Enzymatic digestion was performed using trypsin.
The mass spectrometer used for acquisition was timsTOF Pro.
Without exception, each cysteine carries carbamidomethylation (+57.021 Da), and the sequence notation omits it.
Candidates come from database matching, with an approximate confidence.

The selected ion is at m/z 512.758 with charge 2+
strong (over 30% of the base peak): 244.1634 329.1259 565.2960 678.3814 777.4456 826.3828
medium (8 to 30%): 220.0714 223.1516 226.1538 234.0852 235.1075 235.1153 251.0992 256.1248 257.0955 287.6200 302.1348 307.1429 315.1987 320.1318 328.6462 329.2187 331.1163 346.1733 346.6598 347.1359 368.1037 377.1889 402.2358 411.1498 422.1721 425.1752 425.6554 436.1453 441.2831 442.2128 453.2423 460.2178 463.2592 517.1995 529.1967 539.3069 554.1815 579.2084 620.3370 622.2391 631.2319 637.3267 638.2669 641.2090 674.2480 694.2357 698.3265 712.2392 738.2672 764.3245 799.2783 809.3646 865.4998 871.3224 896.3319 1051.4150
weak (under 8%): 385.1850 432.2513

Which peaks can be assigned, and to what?
244.1634 (y2); 315.1987 (y3); 402.2358 (y4); 565.2960 (y5); 678.3814 (y6); 777.4456 (y7); 347.1359 (b3); 460.2178 (b4); 226.1538 (y2-H2O); 329.1259 (b3-H2O); 442.2128 (b4-H2O); 220.0714 (a2)

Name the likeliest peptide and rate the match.
CSVLYSAPK
P(correct): 99%